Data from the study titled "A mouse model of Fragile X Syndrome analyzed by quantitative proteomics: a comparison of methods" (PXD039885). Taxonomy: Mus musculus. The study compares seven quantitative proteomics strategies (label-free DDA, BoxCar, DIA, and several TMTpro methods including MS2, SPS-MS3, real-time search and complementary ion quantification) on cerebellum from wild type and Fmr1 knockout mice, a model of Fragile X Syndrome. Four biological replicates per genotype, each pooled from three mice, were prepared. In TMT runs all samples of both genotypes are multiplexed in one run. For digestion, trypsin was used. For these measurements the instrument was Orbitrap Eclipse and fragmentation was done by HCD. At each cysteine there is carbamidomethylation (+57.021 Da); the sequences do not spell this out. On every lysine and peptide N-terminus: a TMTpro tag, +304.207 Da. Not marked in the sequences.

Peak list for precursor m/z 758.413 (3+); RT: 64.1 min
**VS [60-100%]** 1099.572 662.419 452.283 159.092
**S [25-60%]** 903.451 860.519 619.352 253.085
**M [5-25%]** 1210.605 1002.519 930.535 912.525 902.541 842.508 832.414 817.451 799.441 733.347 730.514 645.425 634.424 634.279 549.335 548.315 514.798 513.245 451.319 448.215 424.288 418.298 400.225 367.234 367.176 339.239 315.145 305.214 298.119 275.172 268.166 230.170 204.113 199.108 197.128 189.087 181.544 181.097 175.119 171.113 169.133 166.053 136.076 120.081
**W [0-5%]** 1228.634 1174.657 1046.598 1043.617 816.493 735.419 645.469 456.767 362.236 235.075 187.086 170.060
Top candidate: FPLPTWQPVAVVGEGTDR, probability 99%
Molecular formula: C99[13C]7H162N24[15N]2O29
Calculated monoisotopic mass: 2272.2177 Da
Explained intensity: 71%
Measured neutral mass: 2272.217 Da
Order taken from the database: P4-T5, G13-E14, G15-D17
Peak assignments:
* 1099.572 = y11
* 662.419 = b3
* 452.283 = b1
* 159.092 = immonium W
* 903.451 = y9
* 860.519 = b5
* 634.279 = y6
* 268.166 = internal PVA
* 634.424 = a3
* 733.347 = y7
* 175.119 = y1
* 169.133 = internal PV-CO
* 842.508 = b5-H2O
* 832.414 = y8
* 448.215 = y4
* 197.128 = internal PV
* 1002.519 = y10
* 315.145 = internal WQ
* 181.097 = internal PT-H2O
* 424.288 = a1
* 367.234 = internal PVAV
* 199.108 = internal PT
* 305.214 = whole tag
* 513.245 = internal PTWQ
* 171.113 = internal VA
* 1210.605 = y12-NH3
* 549.335 = b2
* 367.176 = y7^2+
* 120.081 = immonium F
* 1174.657 = b7
* 1046.598 = b6